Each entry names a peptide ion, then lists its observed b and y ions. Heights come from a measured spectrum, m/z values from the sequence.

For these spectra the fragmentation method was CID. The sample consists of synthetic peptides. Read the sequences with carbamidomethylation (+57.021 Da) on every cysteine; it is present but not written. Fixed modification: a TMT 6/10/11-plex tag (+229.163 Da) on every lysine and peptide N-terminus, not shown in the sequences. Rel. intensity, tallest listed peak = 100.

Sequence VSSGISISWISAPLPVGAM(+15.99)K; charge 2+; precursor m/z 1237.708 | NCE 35
376.276 Th / 5 (y1); 416.271 Th / 5 (b2); 503.303 Th / 5 (b3)
523.311 Th / 5 (y2); 560.324 Th / 16 (b4); 651.370 Th / 16 (y4)
673.408 Th / 29 (b5); 760.440 Th / 32 (b6); 847.491 Th / 58 (y6)
873.524 Th / 32 (b7); 958.050 Th / 5 (y16++); 960.556 Th / 45 (b8)
1057.628 Th / 100 (y8); 1073.593 Th / 3 (y19++); 1128.665 Th / 76 (y9)
1146.636 Th / 29 (b9); 1215.697 Th / 63 (y10); 1259.720 Th / 63 (b10)
1328.781 Th / 37 (y11); 1346.752 Th / 45 (b11); 1417.789 Th / 58 (b12)
1514.842 Th / 13 (b13); 1601.892 Th / 29 (y13); 1627.926 Th / 37 (b14)
1714.976 Th / 5 (y14); 1802.008 Th / 11 (y15); 1824.047 Th / 13 (b16)

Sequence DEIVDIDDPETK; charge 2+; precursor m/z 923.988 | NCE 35
345.197 Th / 4 (b1); 376.276 Th / 5 (y1); 474.240 Th / 9 (b2)
477.323 Th / 8 (y2); 587.324 Th / 9 (b3); 686.392 Th / 9 (b4)
687.372 Th / 2 (y10++); 703.419 Th / 100 (y4); 801.419 Th / 32 (b5)
818.446 Th / 16 (y5); 914.503 Th / 7 (b6); 933.473 Th / 5 (y6)
1029.530 Th / 21 (b7); 1046.557 Th / 14 (y7); 1144.557 Th / 69 (b8)
1161.584 Th / 7 (y8); 1260.652 Th / 5 (y9); 1370.652 Th / 2 (b10)
1373.736 Th / 3 (y10); 1471.700 Th / 2 (b11); 1502.779 Th / 2 (y11)

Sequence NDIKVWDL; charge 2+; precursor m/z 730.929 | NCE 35
344.213 Th / 2 (b1); 459.240 Th / 17 (b2); 465.295 Th / 10 (b4++)
514.829 Th / 16 (b5++); 572.324 Th / 3 (b3); 607.869 Th / 10 (b6++)
665.382 Th / 100 (b7++); 889.534 Th / 4 (y5); 929.582 Th / 1 (b4)
1002.619 Th / 12 (y6); 1028.651 Th / 1 (b5); 1117.646 Th / 2 (y7)

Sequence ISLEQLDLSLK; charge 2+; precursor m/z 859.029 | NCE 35
343.254 Th / 16 (b1); 376.276 Th / 25 (y1); 402.755 Th / 1 (y5++)
430.286 Th / 14 (b2); 489.360 Th / 15 (y2); 543.370 Th / 14 (b3)
576.392 Th / 28 (y3); 644.390 Th / 5 (y9++); 672.413 Th / 36 (b4)
689.476 Th / 100 (y4); 800.472 Th / 31 (b5); 804.503 Th / 32 (y5)
913.556 Th / 19 (b6); 917.587 Th / 20 (y6); 1028.583 Th / 99 (b7)
1045.646 Th / 24 (y7); 1141.667 Th / 20 (b8); 1174.688 Th / 21 (y8)
1228.699 Th / 13 (b9); 1287.772 Th / 12 (y9); 1341.783 Th / 6 (b10)
1374.804 Th / 45 (y10)

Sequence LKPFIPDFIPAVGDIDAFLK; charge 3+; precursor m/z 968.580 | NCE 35
343.254 Th / 6 (b1); 376.276 Th / 12 (y1); 472.820 Th / 3 (b4++)
489.360 Th / 10 (y2); 525.805 Th / 2 (y7++); 529.362 Th / 8 (b5++)
554.316 Th / 2 (y8++); 603.850 Th / 2 (y9++); 635.402 Th / 36 (b7++)
636.428 Th / 12 (y3); 687.895 Th / 24 (y11++); 700.512 Th / 5 (b2)
707.465 Th / 10 (y4); 708.936 Th / 31 (b8++); 744.437 Th / 3 (y12++)
765.478 Th / 100 (b9++); 797.565 Th / 2 (b3); 814.005 Th / 4 (b10++)
817.971 Th / 4 (y13++); 822.492 Th / 12 (y5); 849.523 Th / 13 (b11++)
875.485 Th / 3 (y14++); 899.058 Th / 16 (b12++); 924.011 Th / 8 (y15++)
927.568 Th / 14 (b13++); 935.576 Th / 21 (y6); 944.633 Th / 6 (b4)
980.553 Th / 4 (y16++); 985.082 Th / 9 (b14++); 1041.624 Th / 9 (b15++)
1050.603 Th / 7 (y7); 1054.088 Th / 4 (y17++); 1057.717 Th / 7 (b5)
1099.137 Th / 9 (b16++); 1102.614 Th / 3 (y18++); 1107.625 Th / 22 (y8)
1134.656 Th / 12 (b17++); 1154.770 Th / 1 (b6); 1206.693 Th / 5 (y9)
1208.190 Th / 4 (b18++); 1264.732 Th / 15 (b19++); 1269.797 Th / 4 (b7)
1277.730 Th / 4 (y10); 1281.243 Th / 2 (y19++); 1374.783 Th / 46 (y11)
1416.865 Th / 1 (b8); 1529.950 Th / 23 (b9); 1634.936 Th / 4 (y13)
1698.039 Th / 1 (b11); 1847.015 Th / 2 (y15)

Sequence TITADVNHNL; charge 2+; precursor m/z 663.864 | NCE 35
246.145 Th / 1 (y2); 331.218 Th / 2 (b1); 383.204 Th / 6 (y3)
444.302 Th / 2 (b2); 497.247 Th / 3 (y4); 541.296 Th / 24 (b8++)
545.350 Th / 2 (b3); 596.315 Th / 9 (y5); 598.317 Th / 100 (b9++)
616.387 Th / 3 (b4); 731.414 Th / 30 (b5); 830.482 Th / 11 (b6)
883.427 Th / 2 (y8); 944.525 Th / 29 (b7); 1081.584 Th / 4 (b8)

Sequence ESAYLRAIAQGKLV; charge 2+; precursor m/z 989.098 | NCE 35
359.213 Th / 5 (b1); 446.245 Th / 9 (b2); 510.787 Th / 1 (b7++)
514.837 Th / 2 (y8++); 517.282 Th / 10 (b3); 588.428 Th / 5 (y3)
592.887 Th / 1 (y9++); 602.848 Th / 2 (b9++); 645.450 Th / 18 (y4)
666.877 Th / 1 (b10++); 680.345 Th / 9 (b4); 695.388 Th / 10 (b11++)
730.961 Th / 5 (y11++); 766.480 Th / 5 (y12++); 773.508 Th / 23 (y5)
793.429 Th / 6 (b5); 809.996 Th / 93 (y13++); 844.545 Th / 31 (y6)
874.017 Th / 100 (b12++); 930.559 Th / 66 (b13++); 949.530 Th / 20 (b6)
957.629 Th / 18 (y7); 1020.568 Th / 3 (b7); 1028.667 Th / 14 (y8)
1133.652 Th / 12 (b8); 1184.768 Th / 3 (y9); 1204.689 Th / 12 (b9)
1297.852 Th / 4 (y10); 1332.747 Th / 9 (b10); 1389.769 Th / 4 (b11)
1460.915 Th / 3 (y11); 1531.952 Th / 3 (y12); 1618.984 Th / 8 (y13)

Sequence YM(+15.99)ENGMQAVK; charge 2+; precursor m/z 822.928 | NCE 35
376.276 Th / 100 (y1); 393.234 Th / 29 (b1); 475.344 Th / 43 (y2)
546.381 Th / 29 (y3); 669.312 Th / 14 (b3); 674.440 Th / 29 (y4)
783.354 Th / 57 (b4); 805.480 Th / 43 (y5); 862.502 Th / 29 (y6)
971.416 Th / 14 (b6); 976.545 Th / 43 (y7); 1099.475 Th / 14 (b7)
1105.587 Th / 14 (y8); 1170.512 Th / 29 (b8); 1252.623 Th / 14 (y9)
1269.581 Th / 57 (b9)

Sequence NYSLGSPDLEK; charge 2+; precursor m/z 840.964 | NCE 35
344.213 Th / 19 (b1); 376.276 Th / 30 (y1); 487.771 Th / 1 (y7++)
505.318 Th / 12 (y2); 507.276 Th / 24 (b2); 594.308 Th / 39 (b3)
618.402 Th / 100 (y3); 707.393 Th / 32 (b4); 733.429 Th / 5 (y4)
764.414 Th / 35 (b5); 830.482 Th / 37 (y5); 851.446 Th / 33 (b6)
917.514 Th / 20 (y6); 948.499 Th / 2 (b7); 974.536 Th / 60 (y7)
1063.526 Th / 83 (b8); 1087.620 Th / 21 (y8); 1174.652 Th / 32 (y9)
1176.610 Th / 9 (b9); 1305.652 Th / 21 (b10); 1337.715 Th / 14 (y10)

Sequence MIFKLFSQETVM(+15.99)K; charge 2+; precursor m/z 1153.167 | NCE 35
376.276 Th / 40 (y1); 474.295 Th / 20 (b2); 791.957 Th / 20 (b9++)
842.989 Th / 40 (y10++); 916.523 Th / 20 (y11++); 978.621 Th / 100 (b4)
1067.560 Th / 40 (y7); 1091.705 Th / 100 (b5); 1214.629 Th / 40 (y8)
1238.774 Th / 80 (b6); 1325.806 Th / 20 (b7); 1327.713 Th / 20 (y9)
1453.864 Th / 20 (b8); 1582.907 Th / 40 (b9); 1683.954 Th / 40 (b10)
1684.971 Th / 20 (y10); 1783.023 Th / 60 (b11)

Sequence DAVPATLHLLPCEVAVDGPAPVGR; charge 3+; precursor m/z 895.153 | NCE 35
384.704 Th / 1 (y8++); 515.303 Th / 1 (b3); 653.373 Th / 56 (y7)
683.393 Th / 3 (b5); 712.354 Th / 7 (y14++); 759.421 Th / 2 (b12++)
768.400 Th / 1 (y8); 768.896 Th / 14 (y15++); 784.440 Th / 11 (b6)
867.468 Th / 8 (y9); 873.477 Th / 1 (b14++); 897.524 Th / 24 (b7)
938.505 Th / 10 (y10); 958.529 Th / 11 (b16++); 1016.043 Th / 36 (b17++)
1034.583 Th / 5 (b8); 1037.574 Th / 5 (y11); 1085.078 Th / 2 (y21++)
1128.598 Th / 3 (b20++); 1134.612 Th / 2 (y22++); 1147.667 Th / 5 (b9)
1166.616 Th / 3 (y12); 1260.751 Th / 14 (b10); 1326.647 Th / 2 (y13)
1423.700 Th / 100 (y14); 1536.784 Th / 19 (y15); 1649.868 Th / 5 (y16)